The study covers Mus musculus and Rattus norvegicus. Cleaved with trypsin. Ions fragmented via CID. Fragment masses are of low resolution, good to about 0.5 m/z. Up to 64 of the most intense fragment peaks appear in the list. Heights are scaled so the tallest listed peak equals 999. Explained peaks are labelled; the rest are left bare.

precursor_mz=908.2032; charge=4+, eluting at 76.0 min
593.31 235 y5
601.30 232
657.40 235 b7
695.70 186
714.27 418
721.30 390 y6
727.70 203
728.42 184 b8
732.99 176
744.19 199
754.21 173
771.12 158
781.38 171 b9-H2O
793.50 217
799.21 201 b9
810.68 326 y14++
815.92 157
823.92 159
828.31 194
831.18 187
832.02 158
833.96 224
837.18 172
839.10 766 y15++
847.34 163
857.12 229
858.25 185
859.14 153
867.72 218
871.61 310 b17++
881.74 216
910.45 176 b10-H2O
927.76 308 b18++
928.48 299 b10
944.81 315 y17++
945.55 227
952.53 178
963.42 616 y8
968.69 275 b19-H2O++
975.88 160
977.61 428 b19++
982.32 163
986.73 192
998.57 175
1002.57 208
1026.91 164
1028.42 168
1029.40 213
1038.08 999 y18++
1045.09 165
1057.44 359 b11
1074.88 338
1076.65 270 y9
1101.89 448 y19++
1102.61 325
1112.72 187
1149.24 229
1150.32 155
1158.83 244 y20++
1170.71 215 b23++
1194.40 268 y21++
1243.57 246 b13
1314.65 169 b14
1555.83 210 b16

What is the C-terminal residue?
Lysine, K.

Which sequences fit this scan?
1. ALNDAATAAEEGEALQWIVGTEVDVINQQLADFK - 99%

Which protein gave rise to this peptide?
Microtubule-actin cross-linking factor 1, isoforms 1/2/3/4 (Macf1, Q9QXZ0, Mus musculus), residues 5203 to 5236; it is shared, with other genes numbering 1.